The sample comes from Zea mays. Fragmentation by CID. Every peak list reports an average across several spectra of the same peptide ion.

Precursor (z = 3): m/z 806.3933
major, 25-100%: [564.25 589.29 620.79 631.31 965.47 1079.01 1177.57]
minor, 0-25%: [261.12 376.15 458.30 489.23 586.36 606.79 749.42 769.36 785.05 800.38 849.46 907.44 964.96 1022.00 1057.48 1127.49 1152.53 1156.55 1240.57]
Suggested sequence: LM[Oxidation]DIDSEHLGIPDSEYQAIVR
ID confidence: secure
Chemical formula: C104H165N27O37S; Calculated mass: 2416.1580 Da; Matched intensity: 79%; Protein match: Proliferating cell nuclear antigen (PCNA, Q43266); Protein's organism: Zea mays; Residues the ladder does not order: S6-G10, P12-E15, A18-R21
Annotated peaks:
261.12	b2
376.15	b3
458.30	y4
489.23	b4
564.25	b10^2+
586.36	y5
589.29	y10^2+
620.79	b11^2+
749.42	y6
785.05	precursor-CH4SO^3+
800.38	precursor-H2O^3+
907.44	y16^2+
964.96	y17^2+
965.47	y17^2+ M+1
1079.01	y19^2+
1127.49	b10
1152.53	y20^2+
1177.57	y10
1240.57	b11